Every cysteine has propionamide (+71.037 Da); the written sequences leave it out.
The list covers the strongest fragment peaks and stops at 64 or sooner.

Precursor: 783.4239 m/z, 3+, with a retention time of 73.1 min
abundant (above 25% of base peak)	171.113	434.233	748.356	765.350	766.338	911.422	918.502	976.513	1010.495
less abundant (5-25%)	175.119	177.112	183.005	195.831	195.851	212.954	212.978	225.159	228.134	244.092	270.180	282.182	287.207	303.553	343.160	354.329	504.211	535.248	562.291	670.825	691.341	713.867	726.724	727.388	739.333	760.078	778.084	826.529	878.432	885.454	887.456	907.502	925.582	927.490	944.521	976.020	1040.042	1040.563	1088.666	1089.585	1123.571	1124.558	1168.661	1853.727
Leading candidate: AVVQDPALKPLALVYGEATSQR plus a sodium ion in place of a proton (+21.982 Da), site not determined - strong
Protein match: Carbonic anhydrase (CA2, F1N0H3)
Location: 37-58
Species: Bos taurus
Neutral mass: 2347.250 Da
Fragment matches:
171.113: b2
175.119: y1
270.180: b3
282.182: int(PAL)
535.248: b5
562.291: y5
691.341: y6
726.724: y20+++
748.356: y7
907.502: y17++
911.422: y8
927.490: b9-NH3
944.521: b9
976.020: y18++
1010.495: y9
1040.042: y19++
1089.585: y20++
1123.571: y10

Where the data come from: The sample comes from Bos taurus. Experimental condition: strain: German Holstein; material: kidney cortex and medulla; medium: total mixed ration, 15% crude protein. Proteolysis: trypsin. The instrument in this experiment was Q Exactive HF.